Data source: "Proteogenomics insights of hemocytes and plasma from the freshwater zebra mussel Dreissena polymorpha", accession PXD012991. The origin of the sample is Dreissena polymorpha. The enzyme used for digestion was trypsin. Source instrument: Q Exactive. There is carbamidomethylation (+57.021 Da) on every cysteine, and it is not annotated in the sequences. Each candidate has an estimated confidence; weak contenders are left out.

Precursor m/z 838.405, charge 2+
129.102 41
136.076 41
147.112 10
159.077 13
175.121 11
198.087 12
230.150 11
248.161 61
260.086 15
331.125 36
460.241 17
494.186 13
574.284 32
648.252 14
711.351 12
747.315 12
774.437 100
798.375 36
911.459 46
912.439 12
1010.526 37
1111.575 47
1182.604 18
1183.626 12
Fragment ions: [(147.112, "y1"), (248.161, "y2"), (460.241, "y4"), (574.284, "y5"), (798.375, "y7"), (911.459, "y8"), (1010.526, "y9"), (1111.575, "y10"), (1182.604, "y11"), (159.077, "b2"), (331.125, "b4"), (494.186, "b5"), (129.102, "y1-H2O"), (230.150, "y2-H2O"), (198.087, "b3-H2O"), (260.086, "internal-SGD"), (136.076, "imm Y")]
Candidates, best first:
* ASGDYATVISHNPDTK | 0.90
Protein match: Large ribosomal subunit protein uL2 (DPMN_139097, A0A9D4G8E8) | Residues: 129-144 | Organism: Dreissena polymorpha | Neutral mass: 1674.795 Da | Stretches of unproven order: A1-S2, G3-D4, S10-H11, P13-D14